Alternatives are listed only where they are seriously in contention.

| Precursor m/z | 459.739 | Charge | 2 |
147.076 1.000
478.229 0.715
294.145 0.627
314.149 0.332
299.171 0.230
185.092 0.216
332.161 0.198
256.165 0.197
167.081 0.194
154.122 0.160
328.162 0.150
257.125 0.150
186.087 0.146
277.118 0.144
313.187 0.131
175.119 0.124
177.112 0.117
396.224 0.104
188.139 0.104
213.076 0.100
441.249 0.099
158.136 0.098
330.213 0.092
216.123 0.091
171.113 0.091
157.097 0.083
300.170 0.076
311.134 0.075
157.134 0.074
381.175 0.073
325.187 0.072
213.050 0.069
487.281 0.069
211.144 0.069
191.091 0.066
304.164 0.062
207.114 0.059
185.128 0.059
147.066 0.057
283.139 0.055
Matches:
1) AAIGQPSFQ: secure
Modified residues: none
Chemical formula: C41H63N11O13
Backbone bonds with an ion: 6 of 8
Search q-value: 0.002
Protein match: Phosphofructokinase domain-containing protein (CHLRE_12g553250v5, A8IYM0)
Protein positions: 504-512
Neutral mass: 917.463 Da
Identified fragments: y(1) 147.08 | y(2) 294.15 | y(3) 381.18 | y(4) 478.23 | b(3) 256.17 | b(4) 313.19 | b(5) 441.25 | y(2)-NH3 277.12 | PS-CO internal 157.10 | AI-CO internal 157.13 | PS-H2O internal 167.08 | IG internal 171.11 | PS internal 185.09 | AI internal 185.13 | GQ internal 186.09 | GQP internal 283.14 | IGQ internal 299.17 | PSF-H2O internal 314.15 | PSF internal 332.16 | IGQP internal 396.22

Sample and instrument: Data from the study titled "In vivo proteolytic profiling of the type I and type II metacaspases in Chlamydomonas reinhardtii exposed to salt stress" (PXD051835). Species of origin: Chlamydomonas reinhardtii. Sample conditions: material: cells; extract: N-terminal peptides enriched by strong cation exchange; mix: wild type (light label) and metacaspase mutant (heavy label). Digested with trypsin. The spectra come from Q Exactive HF, and fragmentation was by HCD.